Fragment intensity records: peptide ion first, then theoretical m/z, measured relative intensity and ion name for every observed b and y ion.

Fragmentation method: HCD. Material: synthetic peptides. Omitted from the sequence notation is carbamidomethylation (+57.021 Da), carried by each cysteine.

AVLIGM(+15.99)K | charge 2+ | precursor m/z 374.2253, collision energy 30
147.113;610 y1+
171.113;869 b2+
284.197;260 b3+
289.173;39 y5++
294.148;156 y2+
351.170;960 y3+
464.254;726 y4+
577.338;999 y5+
676.406;39 y6+

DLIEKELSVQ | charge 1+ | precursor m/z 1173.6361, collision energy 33
147.076;40 y1+
229.118;569 b2+
342.202;529 b3+
471.245;400 b4+
599.340;160 b5+
703.398;140 y6+
728.383;999 b6+
832.441;30 y7+
841.467;350 b7+
928.499;170 b8+
1027.567;70 b9+

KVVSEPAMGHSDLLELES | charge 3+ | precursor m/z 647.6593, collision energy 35
106.050;333 y1+
228.171;121 b2+
235.092;101 y2+
327.239;151 b3+
348.177;50 y3+
414.271;30 b4+
518.766;71 b10++
543.314;272 b5+
562.282;81 b11++
619.795;999 b12++
676.337;867 b13++
711.404;40 b7+
732.879;414 b14++
797.401;565 b15++
842.444;71 b8+
853.943;50 b16++
899.466;50 b9+
1036.524;61 b10+
1238.583;40 b12+